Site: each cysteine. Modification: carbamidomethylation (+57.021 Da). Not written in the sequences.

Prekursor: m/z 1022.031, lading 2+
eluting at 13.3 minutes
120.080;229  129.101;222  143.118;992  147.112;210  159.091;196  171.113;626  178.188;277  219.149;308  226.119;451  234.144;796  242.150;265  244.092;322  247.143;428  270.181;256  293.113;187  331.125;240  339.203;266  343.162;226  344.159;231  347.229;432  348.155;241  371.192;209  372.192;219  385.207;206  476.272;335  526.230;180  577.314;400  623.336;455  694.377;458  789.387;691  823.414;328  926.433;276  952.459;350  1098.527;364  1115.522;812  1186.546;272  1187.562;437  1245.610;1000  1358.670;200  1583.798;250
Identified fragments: 476.272 (y4), 577.314 (y5 +T), 789.387 (y7 +PD), 926.433 (y8 +H), 1098.527 (y10 +TA), 1245.610 (y11 +F), 1358.670 (y12 +I), 1583.798 (y14 +PQ), 247.143 (b2 +FV), 219.149 (a2), 339.203 (int PQI), 120.080 (imm F)
Assignment: FVVNPQIFTAHPDTMLGR
Match confidence: secure, 99%
Molecular formula: C93H143N25O25S; Calculated monoisotopic mass: 2042.0408 Da; Intensity explained: 32%; Bond coverage: 9 of 17; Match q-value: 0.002; Observed mass: 2042.047 Da

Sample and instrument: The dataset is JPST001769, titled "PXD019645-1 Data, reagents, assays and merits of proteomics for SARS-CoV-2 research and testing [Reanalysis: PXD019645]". Protease: trypsin. The instrument in this experiment was Orbitrap Fusion Lumos.